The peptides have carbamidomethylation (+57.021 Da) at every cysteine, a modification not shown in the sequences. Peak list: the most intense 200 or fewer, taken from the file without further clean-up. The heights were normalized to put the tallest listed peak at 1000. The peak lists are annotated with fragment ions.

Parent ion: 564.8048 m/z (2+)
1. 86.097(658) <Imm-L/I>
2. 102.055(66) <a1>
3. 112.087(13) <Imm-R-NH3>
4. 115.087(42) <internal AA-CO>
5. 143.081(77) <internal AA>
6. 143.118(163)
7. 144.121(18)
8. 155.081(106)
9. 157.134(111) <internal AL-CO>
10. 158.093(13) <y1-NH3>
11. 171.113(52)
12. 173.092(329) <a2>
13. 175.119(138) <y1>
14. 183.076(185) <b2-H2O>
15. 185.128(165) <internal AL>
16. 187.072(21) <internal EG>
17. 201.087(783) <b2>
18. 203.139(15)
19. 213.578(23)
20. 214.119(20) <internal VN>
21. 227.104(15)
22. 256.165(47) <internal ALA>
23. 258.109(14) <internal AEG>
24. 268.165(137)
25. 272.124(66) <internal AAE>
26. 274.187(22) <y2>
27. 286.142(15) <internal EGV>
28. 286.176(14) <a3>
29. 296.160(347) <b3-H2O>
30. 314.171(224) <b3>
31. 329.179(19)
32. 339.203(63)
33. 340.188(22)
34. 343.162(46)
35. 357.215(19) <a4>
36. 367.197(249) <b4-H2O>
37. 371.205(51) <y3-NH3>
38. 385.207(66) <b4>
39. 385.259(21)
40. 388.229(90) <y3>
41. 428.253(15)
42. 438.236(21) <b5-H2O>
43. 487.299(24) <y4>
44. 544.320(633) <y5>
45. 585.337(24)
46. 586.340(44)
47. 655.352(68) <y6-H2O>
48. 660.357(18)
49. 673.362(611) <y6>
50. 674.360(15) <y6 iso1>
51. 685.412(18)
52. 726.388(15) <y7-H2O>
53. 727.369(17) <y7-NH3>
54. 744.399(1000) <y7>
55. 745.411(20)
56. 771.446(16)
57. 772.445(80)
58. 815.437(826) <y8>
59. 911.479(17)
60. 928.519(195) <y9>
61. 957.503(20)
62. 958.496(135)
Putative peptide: EALAAEGVNVR (high)
Calculated mass: 1127.5935 Da
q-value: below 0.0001
Precursor neutral mass: 1127.595 Da
Stretches of unproven order: E1-A2

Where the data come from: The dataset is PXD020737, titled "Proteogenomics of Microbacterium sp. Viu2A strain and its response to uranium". Source species: Microbacterium sp. Experimental condition: strain: Viu2A. The protein sample was treated with trypsin for digestion. Data acquired on Q Exactive HF.